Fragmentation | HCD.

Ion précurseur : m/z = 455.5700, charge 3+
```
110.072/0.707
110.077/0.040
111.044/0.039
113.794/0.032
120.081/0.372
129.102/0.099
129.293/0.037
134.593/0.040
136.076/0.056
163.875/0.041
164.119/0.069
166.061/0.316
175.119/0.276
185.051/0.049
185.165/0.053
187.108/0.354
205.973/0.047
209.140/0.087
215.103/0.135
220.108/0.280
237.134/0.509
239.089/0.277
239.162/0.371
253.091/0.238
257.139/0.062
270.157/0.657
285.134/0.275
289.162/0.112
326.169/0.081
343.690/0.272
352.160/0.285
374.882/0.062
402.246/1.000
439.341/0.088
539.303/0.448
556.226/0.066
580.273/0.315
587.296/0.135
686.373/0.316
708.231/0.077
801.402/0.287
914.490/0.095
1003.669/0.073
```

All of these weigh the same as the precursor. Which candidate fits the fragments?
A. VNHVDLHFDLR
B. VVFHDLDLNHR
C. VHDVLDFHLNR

C

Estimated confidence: fairly confident
Assignments:
402.246  y(3)
110.072  imm(H)
270.157  y(4)^2+
237.134  b(2)
539.303  y(4)
120.081  imm(F)
187.108  internal DV-CO
686.373  y(5)
801.402  y(6)
352.160  b(3)
175.119  y(1)
285.134  internal FH
343.690  y(5)^2+
253.091  internal HD
215.103  internal DV
289.162  y(2)
914.490  y(7)
209.140  a(2)
257.139  internal FH-CO